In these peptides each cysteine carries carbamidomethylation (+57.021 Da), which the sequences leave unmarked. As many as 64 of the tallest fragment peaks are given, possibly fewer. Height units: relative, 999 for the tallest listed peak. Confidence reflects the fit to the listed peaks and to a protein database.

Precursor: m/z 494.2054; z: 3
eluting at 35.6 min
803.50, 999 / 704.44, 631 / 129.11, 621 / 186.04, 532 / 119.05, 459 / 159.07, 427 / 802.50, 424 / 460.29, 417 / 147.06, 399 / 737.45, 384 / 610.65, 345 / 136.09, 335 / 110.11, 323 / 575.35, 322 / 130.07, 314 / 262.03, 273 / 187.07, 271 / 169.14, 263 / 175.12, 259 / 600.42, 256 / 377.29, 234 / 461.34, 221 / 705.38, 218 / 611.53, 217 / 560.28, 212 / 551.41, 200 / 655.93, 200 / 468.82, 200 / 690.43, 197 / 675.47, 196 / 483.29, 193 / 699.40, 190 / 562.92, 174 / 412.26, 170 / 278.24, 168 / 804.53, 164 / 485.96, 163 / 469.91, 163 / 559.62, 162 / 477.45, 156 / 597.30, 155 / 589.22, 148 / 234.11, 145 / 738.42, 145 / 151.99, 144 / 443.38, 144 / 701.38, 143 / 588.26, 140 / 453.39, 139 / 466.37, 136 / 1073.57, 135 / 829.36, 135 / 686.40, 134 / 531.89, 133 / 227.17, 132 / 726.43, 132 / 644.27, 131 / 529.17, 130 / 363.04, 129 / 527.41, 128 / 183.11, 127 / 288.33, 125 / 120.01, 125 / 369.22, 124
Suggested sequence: TCTDEHWCIMK - 0.99
Calculated monoisotopic mass: 1479.5945 Da; Precursor mass error: -0.1 ppm; Backbone bonds with an ion: 6 of 10; Measured neutral mass: 1479.594 Da; Residues the ladder does not order: D4-H6, W7-I9
Peak annotations: imm H 110.11 | y1-H2O 129.11 | y1 147.06 | imm W 159.07 | a2 234.11 | b2 262.03 | y2 278.24 | b3 363.04 | y5^2 369.22 | y4 or y8-NH3^2 551.41 | y8^2 559.62 | y9^2 610.65 | y10^2 690.43 | y5 737.45 | y5 isotope 738.42

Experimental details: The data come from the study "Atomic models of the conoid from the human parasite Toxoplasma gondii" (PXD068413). The sample comes from Toxoplasma gondii. Proteins were digested with trypsin. Data acquired on Orbitrap Eclipse. Expect fragment mass errors of up to 0.5 m/z.